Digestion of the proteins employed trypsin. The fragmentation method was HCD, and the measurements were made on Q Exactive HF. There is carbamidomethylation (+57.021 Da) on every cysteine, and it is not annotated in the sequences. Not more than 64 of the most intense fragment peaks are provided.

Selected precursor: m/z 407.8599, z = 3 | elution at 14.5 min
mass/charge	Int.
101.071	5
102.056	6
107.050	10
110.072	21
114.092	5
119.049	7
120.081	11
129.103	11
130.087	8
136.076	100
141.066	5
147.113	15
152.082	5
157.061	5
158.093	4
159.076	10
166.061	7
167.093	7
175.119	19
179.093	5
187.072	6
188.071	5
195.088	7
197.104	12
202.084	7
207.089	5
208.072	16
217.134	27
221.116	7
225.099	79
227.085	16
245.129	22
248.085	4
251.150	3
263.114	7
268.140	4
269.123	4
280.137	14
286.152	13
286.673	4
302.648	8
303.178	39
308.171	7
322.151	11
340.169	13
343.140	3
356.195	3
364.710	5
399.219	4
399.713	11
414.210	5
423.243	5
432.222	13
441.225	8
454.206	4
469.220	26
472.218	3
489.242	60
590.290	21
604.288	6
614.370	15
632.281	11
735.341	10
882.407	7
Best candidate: SHPFYTGEQR [high, 99%]
Mods: none; Precursor error: +0.4 ppm; Measured neutral mass: 1220.558 Da; Order not shown by the fragments: S1-H2
Identified fragments:
mz,ion
101.071,Q immonium
102.056,E immonium
110.072,H immonium
120.081,F immonium
136.076,Y immonium
141.066,TG-H2O internal
158.093,y1-NH3
159.076,TG internal
175.119,y1
187.072,GE internal
197.104,a2
207.089,b2-H2O
217.134,PF-CO internal
225.099,b2
245.129,PF internal
286.152,y2-NH3
303.178,y2
322.151,b3
414.210,y3-H2O
432.222,y3
441.225,a4
469.220,b4
472.218,y4-NH3
489.242,y4
590.290,y5
604.288,a5
632.281,b5
735.341,y6-H2O
882.407,y7-H2O